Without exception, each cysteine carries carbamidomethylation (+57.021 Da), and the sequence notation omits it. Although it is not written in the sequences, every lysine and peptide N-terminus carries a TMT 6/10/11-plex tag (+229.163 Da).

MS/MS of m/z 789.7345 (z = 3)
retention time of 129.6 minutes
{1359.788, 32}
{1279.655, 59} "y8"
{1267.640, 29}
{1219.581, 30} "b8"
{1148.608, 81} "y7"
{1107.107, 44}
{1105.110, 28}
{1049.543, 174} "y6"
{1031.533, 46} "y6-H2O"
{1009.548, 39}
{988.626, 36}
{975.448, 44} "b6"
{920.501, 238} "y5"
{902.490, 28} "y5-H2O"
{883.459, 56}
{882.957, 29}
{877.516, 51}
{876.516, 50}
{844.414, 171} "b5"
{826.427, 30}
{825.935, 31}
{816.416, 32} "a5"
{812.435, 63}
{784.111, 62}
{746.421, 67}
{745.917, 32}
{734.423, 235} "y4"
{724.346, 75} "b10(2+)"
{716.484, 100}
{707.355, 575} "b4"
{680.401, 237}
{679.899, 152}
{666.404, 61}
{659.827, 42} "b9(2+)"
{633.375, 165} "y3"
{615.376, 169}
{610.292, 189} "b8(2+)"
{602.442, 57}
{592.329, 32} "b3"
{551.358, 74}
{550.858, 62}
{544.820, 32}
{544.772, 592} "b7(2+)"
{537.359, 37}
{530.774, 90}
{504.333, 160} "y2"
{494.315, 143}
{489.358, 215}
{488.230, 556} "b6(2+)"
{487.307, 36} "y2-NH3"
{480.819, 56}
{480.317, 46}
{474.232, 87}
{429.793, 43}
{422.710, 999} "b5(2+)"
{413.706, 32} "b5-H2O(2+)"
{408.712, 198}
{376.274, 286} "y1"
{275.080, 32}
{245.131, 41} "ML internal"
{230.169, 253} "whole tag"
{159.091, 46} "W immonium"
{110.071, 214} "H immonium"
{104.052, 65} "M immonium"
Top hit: NFTDHMLMVEWTEQK - 99%
Modified residues: only the fixed ones; Monoisotopic mass: 2366.1805 Da; Error: +0.5 ppm; Bond coverage: 12 of 14; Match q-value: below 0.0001; Organism: Felis catus; Precursor neutral mass: 2366.182 Da; Stretches of unproven order: N1-T3

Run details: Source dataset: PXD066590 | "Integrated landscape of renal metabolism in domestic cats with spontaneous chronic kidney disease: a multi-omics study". Taxon: Felis catus. Protease: trypsin. Acquisition was done on Orbitrap Fusion Lumos.